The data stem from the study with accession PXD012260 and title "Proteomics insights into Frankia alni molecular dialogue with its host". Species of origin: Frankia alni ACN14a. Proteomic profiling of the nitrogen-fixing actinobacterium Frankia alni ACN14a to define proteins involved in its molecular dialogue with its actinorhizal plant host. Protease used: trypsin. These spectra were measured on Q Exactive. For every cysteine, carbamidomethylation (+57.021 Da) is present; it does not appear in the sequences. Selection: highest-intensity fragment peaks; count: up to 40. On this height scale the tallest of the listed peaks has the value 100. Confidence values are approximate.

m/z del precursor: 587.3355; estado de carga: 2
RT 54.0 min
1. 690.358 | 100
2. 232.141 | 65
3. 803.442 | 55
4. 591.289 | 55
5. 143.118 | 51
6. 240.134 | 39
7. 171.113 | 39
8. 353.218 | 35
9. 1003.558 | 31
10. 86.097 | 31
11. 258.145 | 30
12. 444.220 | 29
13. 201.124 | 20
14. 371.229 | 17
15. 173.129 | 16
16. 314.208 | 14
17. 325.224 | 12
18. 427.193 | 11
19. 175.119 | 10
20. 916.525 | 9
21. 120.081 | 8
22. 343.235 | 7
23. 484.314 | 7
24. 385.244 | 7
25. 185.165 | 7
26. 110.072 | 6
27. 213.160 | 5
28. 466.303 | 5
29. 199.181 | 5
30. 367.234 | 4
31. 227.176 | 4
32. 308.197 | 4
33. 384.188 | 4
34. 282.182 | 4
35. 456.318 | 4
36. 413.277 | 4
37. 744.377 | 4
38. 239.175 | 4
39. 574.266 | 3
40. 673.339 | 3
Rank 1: AVSLIVFPDGR
Assignment confidence: very high
Not ruled out: none in contention
PTMs: none
Formula: C54H88N14O15
Calculated mass: 1172.6554 Da
Explained intensity: 93%
Bonds covered: 8 of 10
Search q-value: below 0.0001
Peak labels: 175.119 y1, 232.141 y2, 444.220 y4, 591.289 y5, 690.358 y6, 803.442 y7, 916.525 y8, 1003.558 y9, 171.113 b2, 258.145 b3, 371.229 b4, 484.314 b5, 427.193 y4-17, 574.266 y5-17, 240.134 b3-18, 353.218 b4-18, 466.303 b5-18, 143.118 a2, 343.235 a4, 456.318 a5, 173.129 internal SL-28, 185.165 internal IV-28, 199.181 internal LI-28, 201.124 internal SL, 213.160 internal IV, 227.176 internal LI, 314.208 internal SLI, 413.277 internal VSLI, 86.097 imm L/I, 120.081 imm F